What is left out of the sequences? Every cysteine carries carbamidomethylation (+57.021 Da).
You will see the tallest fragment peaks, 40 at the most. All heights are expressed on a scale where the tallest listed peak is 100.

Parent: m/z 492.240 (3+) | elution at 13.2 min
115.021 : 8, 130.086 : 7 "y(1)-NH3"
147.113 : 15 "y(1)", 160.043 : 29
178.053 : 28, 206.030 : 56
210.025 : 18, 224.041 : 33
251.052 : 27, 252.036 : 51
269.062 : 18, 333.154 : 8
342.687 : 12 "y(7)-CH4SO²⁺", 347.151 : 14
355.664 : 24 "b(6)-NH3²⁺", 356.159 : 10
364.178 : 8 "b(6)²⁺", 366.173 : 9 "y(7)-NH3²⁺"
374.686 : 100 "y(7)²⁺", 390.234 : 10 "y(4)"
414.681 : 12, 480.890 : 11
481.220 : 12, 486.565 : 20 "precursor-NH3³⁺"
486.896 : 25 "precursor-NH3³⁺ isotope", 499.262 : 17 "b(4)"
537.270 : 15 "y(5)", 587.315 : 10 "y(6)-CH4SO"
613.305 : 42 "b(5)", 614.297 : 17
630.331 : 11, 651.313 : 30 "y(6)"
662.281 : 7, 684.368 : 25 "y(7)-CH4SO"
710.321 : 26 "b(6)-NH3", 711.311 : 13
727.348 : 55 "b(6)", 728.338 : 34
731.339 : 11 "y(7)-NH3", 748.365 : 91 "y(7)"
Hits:
- IRNDNNPNM(ox)SGVK - 99%
Modifications: oxidation on M9 | Bonds covered: 7 of 12 | Taxon: Caenorhabditis elegans | Observed mass: 1473.698 Da | Stretches of unproven order: I1-D4, S10-V12

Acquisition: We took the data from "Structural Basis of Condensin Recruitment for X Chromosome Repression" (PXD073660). Organism(s): Caenorhabditis elegans. The sample: treatment: BS3 cross-linking; dose: 0.5 mM BS3; extract: in-gel trypsin digest of cross-linked bands. Protease: trypsin. Instrument for these spectra: Orbitrap Ascend.